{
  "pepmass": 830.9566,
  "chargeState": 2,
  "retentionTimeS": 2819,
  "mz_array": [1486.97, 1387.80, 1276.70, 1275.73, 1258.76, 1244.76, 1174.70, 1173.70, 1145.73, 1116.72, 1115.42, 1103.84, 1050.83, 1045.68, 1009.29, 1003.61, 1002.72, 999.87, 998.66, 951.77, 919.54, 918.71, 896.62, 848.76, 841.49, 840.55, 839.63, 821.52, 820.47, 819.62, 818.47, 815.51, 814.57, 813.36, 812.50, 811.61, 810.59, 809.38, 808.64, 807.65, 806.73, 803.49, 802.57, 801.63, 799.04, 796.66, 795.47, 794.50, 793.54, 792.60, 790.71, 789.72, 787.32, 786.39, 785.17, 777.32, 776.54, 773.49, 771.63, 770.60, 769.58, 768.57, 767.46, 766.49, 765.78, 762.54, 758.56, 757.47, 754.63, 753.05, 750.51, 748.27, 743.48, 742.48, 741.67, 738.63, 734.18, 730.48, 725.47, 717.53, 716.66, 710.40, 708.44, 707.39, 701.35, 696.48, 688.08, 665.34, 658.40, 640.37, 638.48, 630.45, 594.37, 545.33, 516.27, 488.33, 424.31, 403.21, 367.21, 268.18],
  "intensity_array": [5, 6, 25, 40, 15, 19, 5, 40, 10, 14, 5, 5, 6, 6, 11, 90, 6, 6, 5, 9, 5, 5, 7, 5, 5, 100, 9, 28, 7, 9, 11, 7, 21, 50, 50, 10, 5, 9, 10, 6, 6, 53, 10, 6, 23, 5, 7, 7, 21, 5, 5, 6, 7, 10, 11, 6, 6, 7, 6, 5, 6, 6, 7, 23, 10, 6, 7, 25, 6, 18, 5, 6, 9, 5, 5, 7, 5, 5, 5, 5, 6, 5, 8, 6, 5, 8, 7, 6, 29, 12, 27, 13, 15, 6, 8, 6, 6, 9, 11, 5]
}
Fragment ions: 403.21 = y3+, 488.33 = b5+, 516.27 = y4+, 545.33 = b6+, 630.45 = a7+, 640.37 = b7-H2O+, 658.40 = b7+, 696.48 = y12++, 725.47 = y6-H2O+, 743.48 = y6+, 753.05 = y13++, 802.57 = y14++, 803.49 = b8-H2O+, 821.52 = b8+, 840.55 = y7+, 841.49 = y7+ M+1, 1003.61 = y8+, 1116.72 = y9+, 1145.73 = b11+, 1173.70 = y10+, 1174.70 = y10+ M+1, 1244.76 = y11+, 1258.76 = b12+, 1387.80 = b13+
Best candidate: GVLM[Oxidation]AGLYPNLIQ[Deamidated]VR
Est. probability: 98%
Molecular formula: C75H125N19O21S | Precursor mass error: -1.9 ppm | Intensity explained: 41% | Backbone bonds with an ion: 12 of 14 | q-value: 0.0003 | Protein match: ATP-dependent RNA helicase DHX30 (DHX30, Q7L2E3) | Protein's organism: Homo sapiens | Measured neutral mass: 1659.899 Da | Residues whose order the peaks leave open: N10-L11, V14-R15

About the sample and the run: Species sampled: Homo sapiens. The sample: strain: HEK293T; material: cells; treatment: bait: MALAT1-targeting guide RNA; method: CARPID proximity labelling, LC-MS/MS. Protease for the digest: trypsin. MS2 resolution: low (0.5 m/z tolerance).